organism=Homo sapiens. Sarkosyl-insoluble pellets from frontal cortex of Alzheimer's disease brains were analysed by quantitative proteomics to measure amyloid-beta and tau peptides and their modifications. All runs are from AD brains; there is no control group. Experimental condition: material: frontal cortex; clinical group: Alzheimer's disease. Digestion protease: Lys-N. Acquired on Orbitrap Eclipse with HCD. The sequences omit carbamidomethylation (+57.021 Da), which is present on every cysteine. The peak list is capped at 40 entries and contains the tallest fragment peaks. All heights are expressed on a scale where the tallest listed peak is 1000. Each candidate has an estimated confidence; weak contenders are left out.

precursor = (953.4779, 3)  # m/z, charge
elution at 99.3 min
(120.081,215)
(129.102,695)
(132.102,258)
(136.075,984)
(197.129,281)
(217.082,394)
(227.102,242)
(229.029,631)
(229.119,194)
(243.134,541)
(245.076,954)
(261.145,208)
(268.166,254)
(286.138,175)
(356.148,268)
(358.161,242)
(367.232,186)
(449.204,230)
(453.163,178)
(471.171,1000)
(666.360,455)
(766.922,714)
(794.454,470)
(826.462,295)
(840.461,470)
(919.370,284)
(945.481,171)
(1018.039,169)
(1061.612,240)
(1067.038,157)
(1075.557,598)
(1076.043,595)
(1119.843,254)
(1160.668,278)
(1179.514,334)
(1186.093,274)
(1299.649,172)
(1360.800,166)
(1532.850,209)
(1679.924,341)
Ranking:
  KYGAFVKPAVVTVGDFPEEDYGLDEI: highly likely
Mods: none
Elemental formula: C133H196N28O42
Theoretical neutral mass: 2857.4062 Da
Mass error: +2.0 ppm
Intensity explained: 75%
Bond coverage: 11 of 25
Order not shown by the fragments: K1-V6, P8-V10, T12-V13, G14-D15, P17-E19, Y21-D24
Peak assignments:
(120.081,215) = immonium F
(129.102,695) = none
(132.102,258) = y(1)
(136.075,984) = immonium Y
(197.129,281) = none
(217.082,394) = int. ED-CO
(227.102,242) = int. PE
(229.029,631) = none
(229.119,194) = int. LD
(243.134,541) = y(2)-H2O
(245.076,954) = int. ED
(261.145,208) = y(2)
(268.166,254) = int. PAV
(286.138,175) = int. GLD
(356.148,268) = int. PEE
(358.161,242) = y(3)-H2O
(367.232,186) = int. PAVV
(449.204,230) = int. DYGL
(453.163,178) = none
(471.171,1000) = int. PEED
(666.360,455) = b(6)
(766.922,714) = b(15)++
(794.454,470) = b(7)
(826.462,295) = none
(840.461,470) = b(16)++
(919.370,284) = none
(945.481,171) = none
(1018.039,169) = b(19)++
(1061.612,240) = b(10)
(1067.038,157) = b(20)-NH3++
(1075.557,598) = b(20)++
(1076.043,595) = none
(1119.843,254) = none
(1160.668,278) = b(11)
(1179.514,334) = y(10)
(1186.093,274) = none
(1299.649,172) = b(24)++
(1360.800,166) = b(13)
(1532.850,209) = b(15)
(1679.924,341) = b(16)